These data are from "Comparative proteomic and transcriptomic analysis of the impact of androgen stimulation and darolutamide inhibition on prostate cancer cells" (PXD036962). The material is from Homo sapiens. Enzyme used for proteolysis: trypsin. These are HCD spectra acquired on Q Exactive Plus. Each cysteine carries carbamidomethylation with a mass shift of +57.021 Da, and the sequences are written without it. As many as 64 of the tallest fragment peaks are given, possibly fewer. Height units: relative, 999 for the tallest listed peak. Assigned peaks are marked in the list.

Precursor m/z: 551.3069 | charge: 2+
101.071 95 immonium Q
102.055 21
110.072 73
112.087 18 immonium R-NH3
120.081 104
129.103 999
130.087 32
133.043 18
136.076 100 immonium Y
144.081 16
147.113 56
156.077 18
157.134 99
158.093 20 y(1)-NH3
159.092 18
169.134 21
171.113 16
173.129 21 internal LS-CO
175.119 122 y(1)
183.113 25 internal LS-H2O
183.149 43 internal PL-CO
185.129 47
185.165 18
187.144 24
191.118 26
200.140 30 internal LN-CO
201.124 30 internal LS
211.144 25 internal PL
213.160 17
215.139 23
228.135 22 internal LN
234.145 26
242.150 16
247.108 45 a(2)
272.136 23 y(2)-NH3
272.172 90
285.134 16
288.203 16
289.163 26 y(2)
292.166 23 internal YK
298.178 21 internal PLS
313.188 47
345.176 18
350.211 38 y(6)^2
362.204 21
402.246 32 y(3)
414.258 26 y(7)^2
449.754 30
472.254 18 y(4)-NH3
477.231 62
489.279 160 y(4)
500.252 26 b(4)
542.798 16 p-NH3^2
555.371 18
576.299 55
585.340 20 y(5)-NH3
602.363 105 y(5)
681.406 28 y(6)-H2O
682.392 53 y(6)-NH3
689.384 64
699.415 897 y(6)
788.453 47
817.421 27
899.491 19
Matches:
1. (-17.03)-QYKPLSLNR - 0.99
Modified residues: cyclisation to pyroglutamate on the N-terminus; Monoisotopic mass: 1100.5978 Da; Precursor mass error: +1.3 ppm; Share of listed intensity explained: 49%; Protein's organism: Homo sapiens; Neutral mass: 1100.599 Da; Residues the ladder does not order: Q1-Y2